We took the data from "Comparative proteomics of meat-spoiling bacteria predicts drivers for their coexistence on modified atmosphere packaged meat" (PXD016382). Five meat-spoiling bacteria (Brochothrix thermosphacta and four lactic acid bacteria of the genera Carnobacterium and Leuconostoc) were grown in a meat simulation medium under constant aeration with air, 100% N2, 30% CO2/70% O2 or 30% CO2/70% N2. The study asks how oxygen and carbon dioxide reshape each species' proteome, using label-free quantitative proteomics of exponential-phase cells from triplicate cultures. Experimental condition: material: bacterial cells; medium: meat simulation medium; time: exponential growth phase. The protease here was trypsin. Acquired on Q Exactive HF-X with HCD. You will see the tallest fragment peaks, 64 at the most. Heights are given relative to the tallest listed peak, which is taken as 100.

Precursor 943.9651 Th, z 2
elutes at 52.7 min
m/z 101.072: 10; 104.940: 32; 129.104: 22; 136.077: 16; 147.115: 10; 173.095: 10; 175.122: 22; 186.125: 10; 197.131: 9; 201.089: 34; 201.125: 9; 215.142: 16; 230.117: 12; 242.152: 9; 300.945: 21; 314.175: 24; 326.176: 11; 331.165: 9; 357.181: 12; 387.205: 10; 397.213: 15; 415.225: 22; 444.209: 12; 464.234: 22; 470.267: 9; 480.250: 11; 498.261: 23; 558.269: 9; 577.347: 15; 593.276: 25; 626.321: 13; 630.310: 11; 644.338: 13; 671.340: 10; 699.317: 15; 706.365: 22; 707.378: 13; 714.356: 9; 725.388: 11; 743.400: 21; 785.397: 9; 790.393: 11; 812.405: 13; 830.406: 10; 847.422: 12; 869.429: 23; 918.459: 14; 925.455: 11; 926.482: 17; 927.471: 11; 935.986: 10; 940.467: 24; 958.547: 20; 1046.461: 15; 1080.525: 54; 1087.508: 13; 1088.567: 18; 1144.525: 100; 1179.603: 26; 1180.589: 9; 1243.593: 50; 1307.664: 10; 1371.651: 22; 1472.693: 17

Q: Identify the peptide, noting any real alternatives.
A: AEITTQVGM(+15.99)AYIESAMR
Certainty: 0.99

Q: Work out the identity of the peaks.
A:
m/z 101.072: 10 [imm. Q]; 104.940: 32 [none]; 129.104: 22 [none]; 136.077: 16 [imm. Y]; 147.115: 10 [none]; 173.095: 10 [a2]; 175.122: 22 [y1]; 186.125: 10 [none]; 197.131: 9 [int. IT-H2O]; 201.089: 34 [b2]; 201.125: 9 [none]; 215.142: 16 [int. IT]; 230.117: 12 [int. TQ]; 242.152: 9 [none]; 300.945: 21 [none]; 314.175: 24 [b3]; 326.176: 11 [none]; 331.165: 9 [int. TTQ]; 357.181: 12 [none]; 387.205: 10 [none]; 397.213: 15 [b4-H2O]; 415.225: 22 [b4]; 444.209: 12 [none]; 464.234: 22 [y4]; 470.267: 9 [none]; 480.250: 11 [none]; 498.261: 23 [b5-H2O]; 558.269: 9 [none]; 577.347: 15 [none]; 593.276: 25 [y5]; 626.321: 13 [b6-H2O]; 630.310: 11 [none]; 644.338: 13 [b6]; 671.340: 10 [none]; 699.317: 15 [none]; 706.365: 22 [y6]; 707.378: 13 [none]; 714.356: 9 [none]; 725.388: 11 [b7-H2O]; 743.400: 21 [b7]; 785.397: 9 [none]; 790.393: 11 [none]; 812.405: 13 [none]; 830.406: 10 [none]; 847.422: 12 [none]; 869.429: 23 [y7]; 918.459: 14 [none]; 925.455: 11 [none]; 926.482: 17 [none]; 927.471: 11 [none]; 935.986: 10 [none]; 940.467: 24 [y8]; 958.547: 20 [none]; 1046.461: 15 [none]; 1080.525: 54 [y10-CH4SO]; 1087.508: 13 [y9]; 1088.567: 18 [none]; 1144.525: 100 [y10]; 1179.603: 26 [y11-CH4SO]; 1180.589: 9 [none]; 1243.593: 50 [y11]; 1307.664: 10 [y12-CH4SO]; 1371.651: 22 [y12]; 1472.693: 17 [y13]

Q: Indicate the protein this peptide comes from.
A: Nitroreductase family protein (KIJ12_00810, A0A9Q3SX59, Leuconostoc gasicomitatum), residues 59 to 75 (not unique: other genes encoding it, 1).

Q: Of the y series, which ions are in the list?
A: y1, y4, y5, y6, y7, y8, y9, y10, y11, y12 and y13.

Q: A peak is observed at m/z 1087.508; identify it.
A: m/z 1087.508: y9, the last 9 residues (MAYIESAMR), charge 1+.

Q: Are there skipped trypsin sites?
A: No missed cleavages.